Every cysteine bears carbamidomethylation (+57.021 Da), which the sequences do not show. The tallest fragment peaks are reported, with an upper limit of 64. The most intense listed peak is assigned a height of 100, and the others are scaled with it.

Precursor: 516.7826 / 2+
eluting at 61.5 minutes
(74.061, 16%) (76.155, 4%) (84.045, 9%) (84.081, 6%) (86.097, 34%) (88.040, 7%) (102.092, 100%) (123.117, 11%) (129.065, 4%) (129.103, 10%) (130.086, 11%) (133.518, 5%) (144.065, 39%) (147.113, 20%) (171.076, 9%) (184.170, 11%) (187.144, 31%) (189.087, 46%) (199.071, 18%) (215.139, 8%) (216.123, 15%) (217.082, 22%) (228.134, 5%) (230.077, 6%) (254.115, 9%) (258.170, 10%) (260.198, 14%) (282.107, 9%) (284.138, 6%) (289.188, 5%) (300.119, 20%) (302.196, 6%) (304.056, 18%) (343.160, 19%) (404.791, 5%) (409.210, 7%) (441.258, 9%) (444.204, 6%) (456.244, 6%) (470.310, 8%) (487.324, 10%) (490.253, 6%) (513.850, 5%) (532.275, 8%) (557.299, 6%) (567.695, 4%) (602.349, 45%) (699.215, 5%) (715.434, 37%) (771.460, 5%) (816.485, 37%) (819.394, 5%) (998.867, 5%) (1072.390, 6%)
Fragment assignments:
74.061 → imm. T
84.081 → imm. K-NH3
86.097 → imm. L/I
88.040 → a1
129.103 → y1-H2O
130.086 → y1-NH3
147.113 → y1
187.144 → internal TL-CO
189.087 → a2
199.071 → b2-H2O
215.139 → internal TL
217.082 → b2
228.134 → internal NL
230.077 → internal DN
260.198 → y2
300.119 → b3-H2O
343.160 → internal LDN
456.244 → internal LDNL
487.324 → y4
602.349 → y5
715.434 → y6
816.485 → y7
Proposed peptide: DTTLDNLLK (99%)
Modifications: none
Elemental formula: C44H77N11O17
Calculated monoisotopic mass: 1031.5499 Da
Error: +0.7 ppm
Matched intensity: 54%
Cleavages seen: 6 of 8
Species: Toxoplasma gondii
Observed mass: 1031.551 Da
Residues whose order the peaks leave open: D1-T2, N6-L7

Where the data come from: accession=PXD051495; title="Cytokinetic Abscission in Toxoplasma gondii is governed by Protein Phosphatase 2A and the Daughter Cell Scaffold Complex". Source organism: Toxoplasma gondii. Peptides were produced with trypsin as the protease. Source instrument: Q Exactive HF.